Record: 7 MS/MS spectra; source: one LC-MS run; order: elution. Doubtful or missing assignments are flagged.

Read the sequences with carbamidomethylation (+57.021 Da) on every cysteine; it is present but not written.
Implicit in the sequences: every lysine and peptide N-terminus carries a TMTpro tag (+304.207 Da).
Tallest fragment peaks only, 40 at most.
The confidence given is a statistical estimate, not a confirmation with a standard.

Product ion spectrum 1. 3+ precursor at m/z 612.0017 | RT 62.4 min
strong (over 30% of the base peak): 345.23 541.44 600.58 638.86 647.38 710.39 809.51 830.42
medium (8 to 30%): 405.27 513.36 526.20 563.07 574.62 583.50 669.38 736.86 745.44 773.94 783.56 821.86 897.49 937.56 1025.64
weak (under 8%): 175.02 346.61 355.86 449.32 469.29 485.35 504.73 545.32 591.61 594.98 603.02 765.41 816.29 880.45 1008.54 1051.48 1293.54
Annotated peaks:
- y1, 175.02
- y3, 345.23
- b5++, 355.86
- b6++, 405.27
- y8++, 449.32
- b7++, 469.29
- y9++, 513.36
- b8++, 526.20
- y5, 541.44
- b4-H2O, 545.32
- y10++, 563.07
- b9-H2O++, 574.62
- b9++, 583.50
- b10++, 647.38
- y6, 669.38
- b5, 710.39
- y14++, 736.86
- b12++, 745.44
- b13++, 773.94
- y7, 783.56
- b6, 809.51
- b14-H2O++ or b14-NH3++, 821.86
- b14++, 830.42
- y8-NH3, 880.45
- y8, 897.49
- b7, 937.56
- y9-NH3, 1008.54
- y9, 1025.64
- b8, 1051.48
- b10, 1293.54
Possible identities:
1. GGGSFVQNNQPVGLR, almost certain, 99%
Mass error: +0.8 ppm
Explained intensity: 85%
Source protein: Kinesin-1 heavy chain (Kif5b, Q61768)

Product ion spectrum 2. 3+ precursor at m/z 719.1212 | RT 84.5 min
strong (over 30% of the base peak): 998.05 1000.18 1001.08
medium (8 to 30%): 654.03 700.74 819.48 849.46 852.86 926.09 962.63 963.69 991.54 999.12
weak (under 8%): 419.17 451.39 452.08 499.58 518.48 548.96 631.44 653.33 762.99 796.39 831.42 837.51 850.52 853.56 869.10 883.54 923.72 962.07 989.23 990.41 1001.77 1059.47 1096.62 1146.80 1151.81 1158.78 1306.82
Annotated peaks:
- b1, 419.17
- y1, 451.39
- y3++, 499.58
- b2, 518.48
- y4++, 548.96
- b3, 631.44
- y6++, 654.03
- y8++, 762.99
- y9++, 819.48
- b5-H2O, 831.42
- b5, 849.46
- b5 iso1, 850.52
- b10++, 852.86
- y10++, 869.10
- y2, 883.54
- y3, 998.05
- y3 iso1, 999.12
- b7, 1059.47
- y4, 1096.62
- b8, 1158.78
- y6, 1306.82
Possible identities:
1. NVLSMPIVNKK, almost certain, 99%
Mass error: +1.7 ppm
Explained intensity: 55%

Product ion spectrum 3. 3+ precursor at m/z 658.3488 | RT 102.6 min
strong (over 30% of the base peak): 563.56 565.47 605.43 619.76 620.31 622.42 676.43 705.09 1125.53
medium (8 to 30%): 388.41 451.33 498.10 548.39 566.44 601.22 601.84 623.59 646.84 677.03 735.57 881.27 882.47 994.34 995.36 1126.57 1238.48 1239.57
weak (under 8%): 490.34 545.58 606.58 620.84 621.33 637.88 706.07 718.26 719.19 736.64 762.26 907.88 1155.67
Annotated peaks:
- y8++, 490.34
- b6++, 498.10
- y9-H2O++, 545.58
- b2, 565.47
- b2 iso1, 566.44
- b8++, 619.76
- b3, 622.42
- y12++, 705.09
- b6, 994.34
- b6 iso1, 995.36
Possible identities:
1. FLGDEQDQITFVTR, highly likely, 90%
Mass error: +1.0 ppm
Explained intensity: 39%
Source protein: E3 ubiquitin-protein ligase HUWE1 (Huwe1, Q7TMY8)

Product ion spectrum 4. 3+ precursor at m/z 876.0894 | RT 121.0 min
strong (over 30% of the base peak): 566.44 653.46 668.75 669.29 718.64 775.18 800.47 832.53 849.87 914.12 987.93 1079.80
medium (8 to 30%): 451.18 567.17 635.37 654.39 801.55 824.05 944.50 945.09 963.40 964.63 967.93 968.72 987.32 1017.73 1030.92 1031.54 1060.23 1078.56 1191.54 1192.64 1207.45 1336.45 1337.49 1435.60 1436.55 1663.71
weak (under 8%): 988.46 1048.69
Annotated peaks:
- y1, 451.18
- y2, 566.44
- y3-H2O or a4, 635.37
- y3, 653.46
- y3 iso1, 654.39
- b9++, 668.75
- b10++, 718.64
- b11++, 775.18
- y4, 800.47
- y4 iso1, 801.55
- b13++, 914.12
- y5, 963.40
- b14++, 987.93
- b15++ or y14-H2O++, 1030.92
- y6, 1078.56
- b16-H2O++ or b7, 1079.80
- y7, 1191.54
- y7 iso1, 1192.64
- b8, 1207.45
- b9, 1336.45
- b9 iso1, 1337.49
- b10, 1435.60
- b10 iso1, 1436.55
- b12, 1663.71
Possible identities:
1. ADGDWDDQEVLDYFSDK, almost certain, 99%
Mass error: +3.6 ppm
Explained intensity: 75%
Source protein: Bcl-2-associated transcription factor 1 (Bclaf1, Q8K019)

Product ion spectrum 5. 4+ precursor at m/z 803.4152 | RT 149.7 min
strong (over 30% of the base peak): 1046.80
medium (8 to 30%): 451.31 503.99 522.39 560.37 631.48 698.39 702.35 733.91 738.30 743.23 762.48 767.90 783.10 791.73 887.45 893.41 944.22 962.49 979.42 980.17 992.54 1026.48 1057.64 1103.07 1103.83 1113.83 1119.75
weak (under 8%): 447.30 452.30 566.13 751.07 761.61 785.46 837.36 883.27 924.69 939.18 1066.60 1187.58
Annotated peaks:
- b6++, 503.99
- y5-NH3 or b7++, 560.37
- b4, 762.48
- y8, 893.41
- y17-H2O++, 924.69
- y19++, 1046.80
- y20++, 1103.07
- b7, 1119.75
Possible identities:
1. ETLNMLLPEIMPGLIQGYDNSESSVR, highly likely, 90%
Mass error: +1.4 ppm
Explained intensity: 35%
Source protein: CLIP-associating protein 2 (Clasp2, Q8BRT1)

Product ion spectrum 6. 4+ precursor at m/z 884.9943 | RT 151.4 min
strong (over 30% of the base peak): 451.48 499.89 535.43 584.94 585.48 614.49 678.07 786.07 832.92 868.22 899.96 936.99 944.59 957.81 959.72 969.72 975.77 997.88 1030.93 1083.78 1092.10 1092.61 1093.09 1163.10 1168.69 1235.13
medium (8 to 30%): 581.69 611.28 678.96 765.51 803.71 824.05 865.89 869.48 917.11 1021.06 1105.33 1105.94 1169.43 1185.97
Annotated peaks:
- y1, 451.48
- y2, 614.49
- y14++, 936.99
- y17++, 1092.10
- b8, 1168.69
- y19++, 1235.13
Possible identities:
1. IQPQQVAVWPTLVDINSLDSLTEAYK, highly likely, 90%
Mass error: +1.6 ppm
Explained intensity: 25%

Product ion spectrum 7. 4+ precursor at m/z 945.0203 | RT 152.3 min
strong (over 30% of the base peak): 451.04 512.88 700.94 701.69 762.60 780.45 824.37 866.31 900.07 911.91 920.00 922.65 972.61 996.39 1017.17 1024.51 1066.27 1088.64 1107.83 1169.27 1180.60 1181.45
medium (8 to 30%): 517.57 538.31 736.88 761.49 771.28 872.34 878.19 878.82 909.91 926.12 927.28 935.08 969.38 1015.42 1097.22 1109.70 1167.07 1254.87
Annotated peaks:
- y1, 451.04
- y10++, 700.94
- b5, 824.37
- y6, 996.39
- b7, 1024.51
- y18++, 1066.27
Possible identities:
1. DGFSLISPPAPFLVDAVTSSAPPLPEDSTLK, about even, 60%
2. other, about even, 40%

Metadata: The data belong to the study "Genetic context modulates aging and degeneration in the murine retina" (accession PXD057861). The sample analysed here came from Mus musculus. Recorded for this sample: material: retina; mixed conditions: nine mouse strains at 4, 12 and 18 months, both sexes, plus pooled carrier channel. Peptides were generated by digestion with trypsin. Spectra were recorded on Orbitrap Eclipse using CID fragmentation. Fragment tolerance: 0.5 m/z.